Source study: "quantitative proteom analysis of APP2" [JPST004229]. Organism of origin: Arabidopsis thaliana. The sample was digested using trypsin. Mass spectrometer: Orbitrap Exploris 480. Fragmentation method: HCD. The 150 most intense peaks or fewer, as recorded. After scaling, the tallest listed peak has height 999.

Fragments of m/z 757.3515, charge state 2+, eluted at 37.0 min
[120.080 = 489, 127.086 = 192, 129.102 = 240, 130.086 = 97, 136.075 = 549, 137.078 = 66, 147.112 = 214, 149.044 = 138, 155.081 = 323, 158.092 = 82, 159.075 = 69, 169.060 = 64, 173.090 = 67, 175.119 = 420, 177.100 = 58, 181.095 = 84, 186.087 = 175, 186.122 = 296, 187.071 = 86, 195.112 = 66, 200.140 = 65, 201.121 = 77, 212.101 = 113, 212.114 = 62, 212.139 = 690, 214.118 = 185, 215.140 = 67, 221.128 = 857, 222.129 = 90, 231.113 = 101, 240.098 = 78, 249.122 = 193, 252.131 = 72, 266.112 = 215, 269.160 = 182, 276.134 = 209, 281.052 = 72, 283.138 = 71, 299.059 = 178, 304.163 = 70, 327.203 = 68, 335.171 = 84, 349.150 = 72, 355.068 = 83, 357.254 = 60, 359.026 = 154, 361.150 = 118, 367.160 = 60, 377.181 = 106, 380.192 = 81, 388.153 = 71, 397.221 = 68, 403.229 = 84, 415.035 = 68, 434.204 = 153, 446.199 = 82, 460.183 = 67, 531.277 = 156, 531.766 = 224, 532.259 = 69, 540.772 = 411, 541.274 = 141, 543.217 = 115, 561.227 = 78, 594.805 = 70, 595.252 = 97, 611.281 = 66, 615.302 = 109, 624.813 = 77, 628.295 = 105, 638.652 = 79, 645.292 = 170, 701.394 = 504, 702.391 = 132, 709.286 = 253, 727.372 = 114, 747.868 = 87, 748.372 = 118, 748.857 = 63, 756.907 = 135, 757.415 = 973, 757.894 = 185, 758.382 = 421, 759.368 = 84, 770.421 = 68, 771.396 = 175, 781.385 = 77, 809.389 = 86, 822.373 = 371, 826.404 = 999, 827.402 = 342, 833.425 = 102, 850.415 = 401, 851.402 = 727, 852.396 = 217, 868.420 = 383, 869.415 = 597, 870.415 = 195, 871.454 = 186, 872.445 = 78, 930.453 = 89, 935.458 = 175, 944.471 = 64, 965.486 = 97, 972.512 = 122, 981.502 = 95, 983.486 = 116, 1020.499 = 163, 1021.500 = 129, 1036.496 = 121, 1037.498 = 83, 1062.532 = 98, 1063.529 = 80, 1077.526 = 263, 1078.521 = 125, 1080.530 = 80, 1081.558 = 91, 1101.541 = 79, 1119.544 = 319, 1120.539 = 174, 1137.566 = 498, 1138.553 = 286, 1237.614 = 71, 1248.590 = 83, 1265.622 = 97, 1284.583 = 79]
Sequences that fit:
* EGYQTLLNTDM[Oxidation]GR: fairly high, 90%
Formula: C62H100N18O24S; Mass error: +0.4 ppm; Backbone bonds with an ion: 8 of 12
Peak annotations: 136.075 imm Y; 758.382 y7-64; 175.119 y1; 822.373 y7; 709.286 y6; 935.458 y8; 645.292 y6-64; 1020.499 b9; 1021.500 b9 M+1; 972.512 y9-64; 1036.496 y9; 595.252 y5; 187.071 b2; 1037.498 y9 M+1; 158.092 y1-17; 561.227 b5-18; 159.075 a2; 460.183 b4-18; 137.078 imm Y M+1; 169.060 b2-18